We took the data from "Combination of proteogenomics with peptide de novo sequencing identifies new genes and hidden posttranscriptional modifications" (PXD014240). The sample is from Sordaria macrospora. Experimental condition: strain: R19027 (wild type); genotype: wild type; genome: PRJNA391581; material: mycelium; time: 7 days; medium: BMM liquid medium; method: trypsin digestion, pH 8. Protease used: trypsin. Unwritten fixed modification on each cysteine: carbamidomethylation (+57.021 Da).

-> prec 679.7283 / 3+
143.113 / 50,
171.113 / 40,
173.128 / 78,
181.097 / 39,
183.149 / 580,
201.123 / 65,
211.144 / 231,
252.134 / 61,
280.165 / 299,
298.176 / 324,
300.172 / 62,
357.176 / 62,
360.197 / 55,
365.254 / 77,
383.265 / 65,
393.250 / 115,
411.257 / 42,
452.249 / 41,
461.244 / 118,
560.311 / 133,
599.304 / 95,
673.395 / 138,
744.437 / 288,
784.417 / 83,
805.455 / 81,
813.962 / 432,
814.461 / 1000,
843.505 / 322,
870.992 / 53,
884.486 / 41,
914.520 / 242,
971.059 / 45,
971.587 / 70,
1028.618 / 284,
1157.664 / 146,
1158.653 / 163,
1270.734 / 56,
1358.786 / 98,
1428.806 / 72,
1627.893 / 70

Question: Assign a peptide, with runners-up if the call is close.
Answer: PISIPTASLEGKVALVTGAGR
Confidence in the match: 0.99

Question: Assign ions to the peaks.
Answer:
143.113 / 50 [unassigned],
171.113 / 40 [int. VA],
173.128 / 78 [int. IS-CO],
181.097 / 39 [unassigned],
183.149 / 580 [a2+],
201.123 / 65 [int. IS],
211.144 / 231 [b2+],
252.134 / 61 [unassigned],
280.165 / 299 [b3-H2O+],
298.176 / 324 [b3+],
300.172 / 62 [unassigned],
357.176 / 62 [int. PTAS],
360.197 / 55 [y4+],
365.254 / 77 [unassigned],
383.265 / 65 [a4+],
393.250 / 115 [b4-H2O+],
411.257 / 42 [b4+],
452.249 / 41 [unassigned],
461.244 / 118 [y5+],
560.311 / 133 [y6+],
599.304 / 95 [int. PTASLE],
673.395 / 138 [y7+],
744.437 / 288 [y8+],
784.417 / 83 [unassigned],
805.455 / 81 [y17-NH3++],
813.962 / 432 [y17++],
814.461 / 1000 [unassigned],
843.505 / 322 [y9+],
870.992 / 53 [unassigned],
884.486 / 41 [unassigned],
914.520 / 242 [unassigned],
971.059 / 45 [unassigned],
971.587 / 70 [y10+],
1028.618 / 284 [y11+],
1157.664 / 146 [y12+],
1158.653 / 163 [unassigned],
1270.734 / 56 [y13+],
1358.786 / 98 [unassigned],
1428.806 / 72 [y15+],
1627.893 / 70 [unassigned]